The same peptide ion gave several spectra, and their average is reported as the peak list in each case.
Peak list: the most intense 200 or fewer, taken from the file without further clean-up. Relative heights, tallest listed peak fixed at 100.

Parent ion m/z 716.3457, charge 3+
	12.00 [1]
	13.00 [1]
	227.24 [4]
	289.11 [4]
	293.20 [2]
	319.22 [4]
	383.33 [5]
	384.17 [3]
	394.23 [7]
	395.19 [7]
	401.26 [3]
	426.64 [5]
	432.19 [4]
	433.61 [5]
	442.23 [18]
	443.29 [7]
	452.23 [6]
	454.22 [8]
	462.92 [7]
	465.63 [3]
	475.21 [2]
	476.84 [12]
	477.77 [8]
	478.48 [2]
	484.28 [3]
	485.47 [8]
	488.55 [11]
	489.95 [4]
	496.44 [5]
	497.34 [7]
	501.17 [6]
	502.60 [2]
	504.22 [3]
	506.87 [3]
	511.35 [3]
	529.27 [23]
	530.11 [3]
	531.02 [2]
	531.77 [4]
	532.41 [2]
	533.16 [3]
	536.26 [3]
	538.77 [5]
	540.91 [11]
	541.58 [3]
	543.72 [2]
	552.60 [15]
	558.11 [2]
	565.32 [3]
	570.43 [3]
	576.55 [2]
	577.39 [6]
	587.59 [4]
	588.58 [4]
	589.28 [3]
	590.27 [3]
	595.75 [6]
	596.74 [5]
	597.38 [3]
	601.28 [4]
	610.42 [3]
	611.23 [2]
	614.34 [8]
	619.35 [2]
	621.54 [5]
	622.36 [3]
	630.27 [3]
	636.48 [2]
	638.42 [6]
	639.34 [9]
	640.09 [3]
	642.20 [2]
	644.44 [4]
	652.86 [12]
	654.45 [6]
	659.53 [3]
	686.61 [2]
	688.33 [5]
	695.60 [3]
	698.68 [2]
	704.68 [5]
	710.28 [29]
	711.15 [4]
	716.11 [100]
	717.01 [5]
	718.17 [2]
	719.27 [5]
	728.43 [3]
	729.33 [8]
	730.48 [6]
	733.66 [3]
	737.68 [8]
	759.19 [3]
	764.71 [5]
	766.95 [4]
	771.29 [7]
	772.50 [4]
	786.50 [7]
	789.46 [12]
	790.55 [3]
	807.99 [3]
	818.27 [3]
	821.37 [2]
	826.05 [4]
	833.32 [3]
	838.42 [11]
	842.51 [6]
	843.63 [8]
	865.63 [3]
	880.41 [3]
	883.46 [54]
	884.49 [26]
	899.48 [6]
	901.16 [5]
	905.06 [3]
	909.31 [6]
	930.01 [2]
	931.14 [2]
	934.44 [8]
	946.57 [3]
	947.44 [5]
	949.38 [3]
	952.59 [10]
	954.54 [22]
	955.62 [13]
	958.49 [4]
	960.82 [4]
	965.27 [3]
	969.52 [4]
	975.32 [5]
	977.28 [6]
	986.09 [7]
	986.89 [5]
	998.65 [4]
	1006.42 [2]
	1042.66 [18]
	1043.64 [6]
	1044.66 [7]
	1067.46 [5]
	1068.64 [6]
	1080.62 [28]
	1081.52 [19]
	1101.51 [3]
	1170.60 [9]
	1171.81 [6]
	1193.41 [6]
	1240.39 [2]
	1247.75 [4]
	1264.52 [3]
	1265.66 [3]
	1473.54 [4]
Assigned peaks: 319.22 [y3] | 395.19 [b7^2] | 432.19 [y4] | 442.23 [y8^2] | 476.84 [b8^2] | 511.35 [y5-H2O] | 529.27 [y5] | 530.11 [y5 iso1] | 540.91 [b9^2] | 597.38 [b10^2] | 639.34 [y6-H2O] | 688.33 [b6] | 710.28 [precursor-H2O^3] | 786.50 [y7] | 789.46 [b7] | 790.55 [b7 iso1] | 883.46 [y8] | 884.49 [y8 iso1] | 952.59 [b8] | 954.54 [y9] | 955.62 [y9 iso1] | 1067.46 [y10] | 1080.62 [b9] | 1081.52 [b9 iso1] | 1264.52 [b11]
Best match: AMYHGQTYQIAPEQPLGDK (confidence 0.99)
PTMs: none
Molecular formula: C95H143N25O30S
Calculated monoisotopic mass: 2146.0153 Da
Intensity explained: 34%
Taxon: Escherichia coli

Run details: Sample organism: Escherichia coli. Fragmented by HCD. Low-resolution MS/MS; allow 0.5 m/z on fragment masses.